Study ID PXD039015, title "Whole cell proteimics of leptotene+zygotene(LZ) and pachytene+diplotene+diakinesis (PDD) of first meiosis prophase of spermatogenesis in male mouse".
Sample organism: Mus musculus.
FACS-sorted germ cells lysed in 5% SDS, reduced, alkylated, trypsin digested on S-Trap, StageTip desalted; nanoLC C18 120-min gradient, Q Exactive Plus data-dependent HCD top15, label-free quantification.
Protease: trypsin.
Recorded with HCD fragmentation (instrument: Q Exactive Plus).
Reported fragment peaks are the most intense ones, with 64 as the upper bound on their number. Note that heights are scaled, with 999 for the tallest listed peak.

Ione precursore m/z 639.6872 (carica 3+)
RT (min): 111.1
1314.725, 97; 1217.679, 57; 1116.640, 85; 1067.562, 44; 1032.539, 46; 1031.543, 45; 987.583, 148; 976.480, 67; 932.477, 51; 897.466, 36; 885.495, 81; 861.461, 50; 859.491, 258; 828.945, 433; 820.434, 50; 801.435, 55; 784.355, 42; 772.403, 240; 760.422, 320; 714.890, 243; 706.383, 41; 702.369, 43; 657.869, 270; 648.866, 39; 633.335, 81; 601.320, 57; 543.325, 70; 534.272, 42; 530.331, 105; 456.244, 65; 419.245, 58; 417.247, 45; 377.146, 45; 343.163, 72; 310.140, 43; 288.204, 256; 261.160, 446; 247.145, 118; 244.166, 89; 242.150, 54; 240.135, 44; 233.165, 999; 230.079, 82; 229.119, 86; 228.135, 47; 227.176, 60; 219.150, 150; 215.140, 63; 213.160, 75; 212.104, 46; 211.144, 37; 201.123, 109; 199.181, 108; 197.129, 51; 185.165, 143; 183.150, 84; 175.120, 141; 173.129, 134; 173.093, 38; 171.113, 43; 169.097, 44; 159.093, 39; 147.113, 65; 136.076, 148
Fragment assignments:
a2	233.165
b2	261.160
y14²⁺	828.945
y6	760.422
y11²⁺	657.869
y7	859.491
y2	288.204
y12²⁺	714.890
y13²⁺	772.403
y8	987.583
y1	175.120
int. VT-CO	173.129
int. VT	201.123
int. LI-CO	199.181
y4	530.331
y11	1314.725
int. ID	229.119
int. DN	230.079
y15²⁺	885.495
int. IDN	343.163
int. LIDN	456.244
int. LI	227.176
y10	1217.679
y14-NH3²⁺	820.434
int. NP	212.104
y3	417.247
y12-NH3²⁺	706.383
y11-H2O²⁺	648.866
Interpretation: FLIDNPTEKVTEIELR
Confidence: confident, 99%
Calculated monoisotopic mass: 1916.0255 Da
Precursor error: +7.4 ppm
Share of listed intensity explained: 69%
Bonds covered: 13 of 15
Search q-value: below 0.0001
Organism: Mus musculus
Precursor neutral mass: 1916.040 Da
Residues the ladder does not order: T7-E8, T11-E12